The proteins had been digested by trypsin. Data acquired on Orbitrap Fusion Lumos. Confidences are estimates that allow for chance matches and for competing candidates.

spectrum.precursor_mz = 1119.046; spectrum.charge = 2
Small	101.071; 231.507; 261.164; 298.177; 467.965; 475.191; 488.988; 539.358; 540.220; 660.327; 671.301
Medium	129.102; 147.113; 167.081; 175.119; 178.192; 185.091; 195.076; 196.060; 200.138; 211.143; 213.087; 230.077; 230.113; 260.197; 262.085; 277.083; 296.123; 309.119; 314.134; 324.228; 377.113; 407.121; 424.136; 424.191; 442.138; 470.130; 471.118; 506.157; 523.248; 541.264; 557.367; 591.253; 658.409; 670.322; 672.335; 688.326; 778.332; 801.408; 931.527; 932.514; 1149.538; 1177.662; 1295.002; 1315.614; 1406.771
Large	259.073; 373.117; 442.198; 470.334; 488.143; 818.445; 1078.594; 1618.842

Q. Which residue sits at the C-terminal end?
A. Lysine (K)

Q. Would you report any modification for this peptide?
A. Yes, as follows: oxidation on M2 and carbamidomethylation on C13.

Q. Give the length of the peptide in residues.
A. It contains 19 residues.

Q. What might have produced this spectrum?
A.
1) EM(+15.99)NDLPDTQVFIC(+57.02)TSPLLK, almost certain

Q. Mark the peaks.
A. 101.071 is imm(Q), 129.102 is y1-H2O, 147.113 is y1, 167.081 is internal-SP-H2O, 185.091 is internal-SP, 211.143 is internal-LP, 213.087 is b2-CH4SO, 230.077 is internal-ND, 230.113 is internal-TQ, 259.073 is b2-H2O, 260.197 is y2, 262.085 is internal-M(+15.99)N, 277.083 is b2, 296.123 is internal-PDT-H2O, 298.177 is internal-SPL, 314.134 is internal-PDT, 324.228 is internal-PLL, 373.117 is b3-H2O, 377.113 is internal-M(+15.99)ND, 470.334 is y4, 488.143 is b4-H2O, 506.157 is b4, 539.358 is y5-H2O, 541.264 is internal-PDTQV, 557.367 is y5, 658.409 is y6, 688.326 is internal-PDTQVF, 801.408 is y7-NH3, 818.445 is y7, 931.527 is y8, 1078.594 is y9, 1177.662 is y10, 1406.771 is y12, 1618.842 is y14

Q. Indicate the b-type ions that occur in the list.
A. b2 and b4.